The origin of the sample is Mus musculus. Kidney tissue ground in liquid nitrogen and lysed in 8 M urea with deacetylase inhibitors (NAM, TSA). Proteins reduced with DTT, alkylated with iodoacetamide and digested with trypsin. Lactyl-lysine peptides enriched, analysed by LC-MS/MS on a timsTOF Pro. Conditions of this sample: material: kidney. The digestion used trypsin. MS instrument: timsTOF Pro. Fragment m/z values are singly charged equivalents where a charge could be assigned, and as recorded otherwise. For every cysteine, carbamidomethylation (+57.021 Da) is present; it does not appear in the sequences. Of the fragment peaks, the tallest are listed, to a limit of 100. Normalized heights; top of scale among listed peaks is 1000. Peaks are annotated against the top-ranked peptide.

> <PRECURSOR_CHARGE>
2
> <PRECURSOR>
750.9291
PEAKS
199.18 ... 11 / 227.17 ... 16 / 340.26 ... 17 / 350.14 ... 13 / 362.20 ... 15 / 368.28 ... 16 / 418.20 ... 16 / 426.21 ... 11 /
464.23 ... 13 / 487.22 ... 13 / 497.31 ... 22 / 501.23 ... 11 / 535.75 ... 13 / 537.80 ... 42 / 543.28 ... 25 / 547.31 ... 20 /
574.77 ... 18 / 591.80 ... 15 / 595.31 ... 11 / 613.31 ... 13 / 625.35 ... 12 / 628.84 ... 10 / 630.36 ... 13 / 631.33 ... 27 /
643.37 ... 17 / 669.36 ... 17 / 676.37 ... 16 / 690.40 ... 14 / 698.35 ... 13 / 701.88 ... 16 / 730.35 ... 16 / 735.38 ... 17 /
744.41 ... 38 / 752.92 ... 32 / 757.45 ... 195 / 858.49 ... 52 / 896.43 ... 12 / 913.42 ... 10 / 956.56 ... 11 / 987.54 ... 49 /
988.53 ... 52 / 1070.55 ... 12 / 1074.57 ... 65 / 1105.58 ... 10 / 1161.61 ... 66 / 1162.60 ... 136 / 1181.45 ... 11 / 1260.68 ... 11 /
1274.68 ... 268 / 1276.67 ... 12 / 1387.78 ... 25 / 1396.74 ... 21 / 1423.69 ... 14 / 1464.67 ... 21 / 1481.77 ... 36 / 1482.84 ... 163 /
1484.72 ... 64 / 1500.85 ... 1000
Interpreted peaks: 547.31 [y4]; 757.45 [y6]; 858.49 [y7]; 987.54 [y8]; 1074.57 [y9]; 1161.61 [y10]; 1274.68 [y11]; 1387.78 [y12]; 227.17 [b2]; 340.26 [b3]; 643.37 [b6]; 744.41 [b7]; 628.84 [y11-H2O++]; 625.35 [b6-H2O]; 669.36 [b12-NH3++]; 199.18 [a2]; 1500.85 [p]
Ranking:
1. LLLSSETPIEGK[hydroxyisobutyryl]K (65%)
2. LLLSSETPIEGKK[hydroxyisobutyryl] (25%)
The doubt is over which residue is modified.
Organism: Mus musculus; Neutral mass: 1499.844 Da